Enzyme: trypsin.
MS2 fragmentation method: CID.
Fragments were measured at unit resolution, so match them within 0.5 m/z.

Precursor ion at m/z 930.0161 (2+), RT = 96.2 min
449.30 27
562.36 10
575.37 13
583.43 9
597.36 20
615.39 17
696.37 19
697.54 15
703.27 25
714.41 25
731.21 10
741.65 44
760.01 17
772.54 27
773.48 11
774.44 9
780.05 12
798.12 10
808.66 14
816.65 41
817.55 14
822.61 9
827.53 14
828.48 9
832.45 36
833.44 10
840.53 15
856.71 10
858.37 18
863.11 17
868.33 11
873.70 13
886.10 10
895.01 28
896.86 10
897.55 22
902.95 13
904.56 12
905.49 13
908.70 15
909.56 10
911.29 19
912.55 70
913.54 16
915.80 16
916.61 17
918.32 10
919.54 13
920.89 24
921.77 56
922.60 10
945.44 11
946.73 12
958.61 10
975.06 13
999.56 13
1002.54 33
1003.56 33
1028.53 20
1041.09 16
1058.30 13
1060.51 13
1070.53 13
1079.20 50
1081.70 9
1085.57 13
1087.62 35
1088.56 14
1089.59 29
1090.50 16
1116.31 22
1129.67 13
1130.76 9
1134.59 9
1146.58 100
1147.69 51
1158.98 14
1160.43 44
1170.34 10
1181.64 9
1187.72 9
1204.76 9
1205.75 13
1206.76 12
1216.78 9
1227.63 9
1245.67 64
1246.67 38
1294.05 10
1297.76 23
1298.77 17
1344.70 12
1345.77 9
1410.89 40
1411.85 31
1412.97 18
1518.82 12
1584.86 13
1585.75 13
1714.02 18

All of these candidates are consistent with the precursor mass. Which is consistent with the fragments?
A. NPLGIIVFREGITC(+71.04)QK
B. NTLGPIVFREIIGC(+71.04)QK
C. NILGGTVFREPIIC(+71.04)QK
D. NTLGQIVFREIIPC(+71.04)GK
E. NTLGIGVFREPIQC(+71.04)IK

Choice C (NILGGTVFREPIIC(+71.04)QK). Match counts for b and y ions: 4 for A, 5 for B, 15 for C, 7 for D and 8 for E.

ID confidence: fairly confident, 90%
Matched peaks: 816.65 y14²⁺, 1410.89 b13, 1087.62 b10, 1411.85 b13 isotope, 772.54 y6, 449.30 y3, 1297.76 b12, 1298.77 b12 isotope, 760.01 y13²⁺, 1088.56 b10 isotope, 1584.86 b14, 1585.75 b14 isotope, 1518.82 y13, 773.48 y6 isotope, 958.61 b9, 562.36 y4, 1187.72 y9-NH3, 1204.76 y9